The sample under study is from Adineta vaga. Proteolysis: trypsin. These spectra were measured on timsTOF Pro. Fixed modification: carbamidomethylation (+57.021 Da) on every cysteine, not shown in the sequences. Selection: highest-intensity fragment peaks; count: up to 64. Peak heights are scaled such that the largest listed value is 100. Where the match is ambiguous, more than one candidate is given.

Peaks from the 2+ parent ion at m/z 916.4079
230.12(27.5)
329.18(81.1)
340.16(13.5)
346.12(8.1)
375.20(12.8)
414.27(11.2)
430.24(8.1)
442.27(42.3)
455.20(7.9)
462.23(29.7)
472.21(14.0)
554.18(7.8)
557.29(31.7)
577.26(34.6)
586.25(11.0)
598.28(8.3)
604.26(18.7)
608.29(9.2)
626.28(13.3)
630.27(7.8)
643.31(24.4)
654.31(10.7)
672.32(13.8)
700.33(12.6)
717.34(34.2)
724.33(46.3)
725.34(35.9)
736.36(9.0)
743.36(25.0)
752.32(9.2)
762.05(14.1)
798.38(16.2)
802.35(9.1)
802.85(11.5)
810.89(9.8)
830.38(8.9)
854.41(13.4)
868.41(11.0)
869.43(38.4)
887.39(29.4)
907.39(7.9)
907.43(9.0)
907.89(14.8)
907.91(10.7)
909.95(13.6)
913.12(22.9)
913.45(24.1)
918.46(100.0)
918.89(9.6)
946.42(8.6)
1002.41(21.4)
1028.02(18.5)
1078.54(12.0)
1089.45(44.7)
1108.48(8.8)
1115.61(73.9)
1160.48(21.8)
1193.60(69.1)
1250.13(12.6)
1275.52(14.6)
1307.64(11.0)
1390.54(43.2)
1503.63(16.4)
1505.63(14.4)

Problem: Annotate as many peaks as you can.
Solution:
| m/z | ion |
|---|---|
| 724.33 | y6 |
| 1089.45 | y9 |
| 1390.54 | y12 |
| 577.26 | y5 |
| 462.23 | y4 |
| 887.39 | y7 |
| 1160.48 | y10 |
| 1002.41 | y8 |
| 1503.63 | y13 |
| 1275.52 | y11 |
| 375.20 | y3 |
| 907.91 | p-NH3^2 |
| 752.32 | y13^2 |

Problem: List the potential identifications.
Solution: TKVIDDASDYFDSNNK, probability 90%

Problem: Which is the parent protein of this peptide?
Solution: ASCH domain-containing protein (EDS130_LOCUS7090, A0A813VTV9, Adineta ricciae), residues 233 to 248; number of other genes with the same peptide: 1.

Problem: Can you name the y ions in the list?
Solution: y3, y4, y5, y6, y7, y8, y9, y10, y11, y12 and y13.